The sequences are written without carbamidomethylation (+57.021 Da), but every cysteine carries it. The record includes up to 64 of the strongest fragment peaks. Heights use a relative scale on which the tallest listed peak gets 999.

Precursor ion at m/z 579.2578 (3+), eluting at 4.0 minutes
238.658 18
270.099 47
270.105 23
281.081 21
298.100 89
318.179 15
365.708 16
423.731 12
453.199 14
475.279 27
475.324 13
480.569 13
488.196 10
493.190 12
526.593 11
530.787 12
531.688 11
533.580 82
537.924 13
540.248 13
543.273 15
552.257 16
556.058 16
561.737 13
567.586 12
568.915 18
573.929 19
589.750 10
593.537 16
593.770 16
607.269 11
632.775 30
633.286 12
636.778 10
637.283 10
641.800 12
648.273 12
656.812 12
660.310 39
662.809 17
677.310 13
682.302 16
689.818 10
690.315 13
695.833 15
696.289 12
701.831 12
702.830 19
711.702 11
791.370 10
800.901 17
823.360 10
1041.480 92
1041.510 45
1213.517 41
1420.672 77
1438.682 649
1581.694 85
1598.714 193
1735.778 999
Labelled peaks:
y4: 475.279
y9: 1041.480
y11^2+ +GD: 607.269
y13 +PK: 1438.682
y14 +C: 1598.714
y14^3+: 533.580
b2 +HC: 298.100
y6-NH3: 660.310
y12-NH3^2+: 662.809
y13-H2O: 1420.672
y14-NH3: 1581.694
a2: 270.105
p: 1735.778
Proposed peptide: HCPKGDSNYSDRGSR [0.90]
Modified residues: only the fixed ones; Chemical formula: C68H106N26O26S; Theoretical neutral mass: 1734.7492 Da; Precursor error: +1.3 ppm; Bond coverage: 5 of 14; Neutral mass: 1734.752 Da; Order not fixed by the main ion series: P3-K4, G5-D6, S7-D11, R12-R15

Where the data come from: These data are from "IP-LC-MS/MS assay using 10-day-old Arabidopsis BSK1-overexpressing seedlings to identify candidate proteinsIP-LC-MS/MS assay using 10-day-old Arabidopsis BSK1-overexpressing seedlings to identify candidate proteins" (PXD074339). The sample derives from Arabidopsis thaliana. Seedling proteins extracted in sucrose/Tris buffer, anti-GFP magnetic bead immunoprecipitation, DTT reduction, iodoacetamide alkylation, trypsin digestion; Easy-nLC 1200 coupled to timsTOF Pro LC-MS/MS. Experimental condition: material: seedlings; time: 10 days; extract: anti-GFP immunoprecipitation. Digestion enzyme: trypsin. The instrument was timsTOF Pro, and the fragmentation method was CID.